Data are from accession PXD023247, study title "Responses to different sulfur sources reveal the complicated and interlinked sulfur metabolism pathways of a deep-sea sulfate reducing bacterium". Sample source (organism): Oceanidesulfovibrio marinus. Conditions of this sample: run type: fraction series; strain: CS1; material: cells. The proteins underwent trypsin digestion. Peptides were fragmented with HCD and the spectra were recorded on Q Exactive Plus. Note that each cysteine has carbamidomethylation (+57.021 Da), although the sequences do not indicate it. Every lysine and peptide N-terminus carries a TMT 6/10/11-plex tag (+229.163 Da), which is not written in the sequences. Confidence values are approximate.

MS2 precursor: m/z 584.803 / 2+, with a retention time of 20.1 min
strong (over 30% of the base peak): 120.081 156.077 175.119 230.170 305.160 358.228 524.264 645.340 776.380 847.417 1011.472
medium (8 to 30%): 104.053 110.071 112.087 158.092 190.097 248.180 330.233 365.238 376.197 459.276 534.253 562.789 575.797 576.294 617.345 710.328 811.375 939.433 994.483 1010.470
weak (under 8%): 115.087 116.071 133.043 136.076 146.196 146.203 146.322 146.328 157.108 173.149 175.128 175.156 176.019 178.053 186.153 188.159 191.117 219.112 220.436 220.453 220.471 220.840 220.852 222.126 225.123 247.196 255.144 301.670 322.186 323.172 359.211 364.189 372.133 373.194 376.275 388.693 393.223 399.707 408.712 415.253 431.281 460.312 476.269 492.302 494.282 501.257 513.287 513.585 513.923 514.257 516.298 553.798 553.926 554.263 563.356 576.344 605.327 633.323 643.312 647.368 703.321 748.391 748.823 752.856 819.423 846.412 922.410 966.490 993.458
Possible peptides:
- QTGEMAFR - 99%
Mods: only the fixed ones; Chemical formula: C47[13C]4H82N13[15N]O15S; Theoretical neutral mass: 1167.5909 Da; Explained intensity: 59%; Bonds covered: 7 of 7; Order not shown by the fragments: none
Interpreted peaks: 175.12 is y1 | 322.19 is y2 | 393.22 is y3 | 524.26 is y4 | 710.33 is y6 | 811.38 is y7 | 358.23 is b1 | 459.28 is b2 | 516.30 is b3 | 645.34 is b4 | 776.38 is b5 | 847.42 is b6 | 994.48 is b7 | 157.11 is y1-H2O | 158.09 is y1-NH3 | 305.16 is y2-NH3 | 376.20 is y3-NH3 | 330.23 is a1 | 431.28 is a2 | 617.35 is a4 | 819.42 is a6 | 966.49 is a7 | 575.80 is prec-H2O²⁺ | 576.29 is prec-NH3²⁺ | 191.12 is internal-AF-CO | 219.11 is internal-AF | 104.05 is imm M | 112.09 is imm R-NH3 | 120.08 is imm F | 230.17 is cleaved tag